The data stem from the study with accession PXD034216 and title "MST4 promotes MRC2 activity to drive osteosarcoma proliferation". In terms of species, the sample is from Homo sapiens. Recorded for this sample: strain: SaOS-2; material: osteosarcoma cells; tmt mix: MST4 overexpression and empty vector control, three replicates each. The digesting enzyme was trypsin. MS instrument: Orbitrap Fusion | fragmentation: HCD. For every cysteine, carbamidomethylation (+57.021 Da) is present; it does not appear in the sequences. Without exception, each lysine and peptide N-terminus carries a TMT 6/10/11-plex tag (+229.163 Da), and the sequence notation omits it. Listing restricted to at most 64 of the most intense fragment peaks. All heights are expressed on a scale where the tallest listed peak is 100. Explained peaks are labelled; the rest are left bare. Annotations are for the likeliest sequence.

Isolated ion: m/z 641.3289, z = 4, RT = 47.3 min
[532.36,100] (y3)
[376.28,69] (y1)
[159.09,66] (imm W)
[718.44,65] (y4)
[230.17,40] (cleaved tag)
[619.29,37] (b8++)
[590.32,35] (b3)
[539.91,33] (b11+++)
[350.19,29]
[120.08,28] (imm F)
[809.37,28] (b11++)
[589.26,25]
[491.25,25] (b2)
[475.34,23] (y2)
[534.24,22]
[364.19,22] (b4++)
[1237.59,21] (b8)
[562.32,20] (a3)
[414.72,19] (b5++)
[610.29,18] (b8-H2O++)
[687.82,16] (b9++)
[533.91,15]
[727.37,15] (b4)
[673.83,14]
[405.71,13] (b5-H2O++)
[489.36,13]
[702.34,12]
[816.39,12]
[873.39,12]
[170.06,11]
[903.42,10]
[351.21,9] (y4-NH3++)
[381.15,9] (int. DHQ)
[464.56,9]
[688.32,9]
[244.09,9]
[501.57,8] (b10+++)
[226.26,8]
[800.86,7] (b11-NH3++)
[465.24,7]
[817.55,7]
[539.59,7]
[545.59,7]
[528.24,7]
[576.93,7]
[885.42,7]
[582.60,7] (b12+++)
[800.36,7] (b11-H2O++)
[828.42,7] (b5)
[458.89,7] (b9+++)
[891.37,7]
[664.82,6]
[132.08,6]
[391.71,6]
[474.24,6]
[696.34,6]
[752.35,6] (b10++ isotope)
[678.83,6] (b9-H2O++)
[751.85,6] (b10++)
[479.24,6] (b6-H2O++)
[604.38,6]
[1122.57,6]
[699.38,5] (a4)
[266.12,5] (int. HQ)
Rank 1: TCVHTFFDHQDQVWGVK
Assignment confidence: 0.99
Modifications: only the fixed ones
Chemical formula: C111[13C]8H174N28[15N]2O31S
Precursor neutral mass: 2561.286 Da
Stretches of unproven order: T1-C2, F6-D8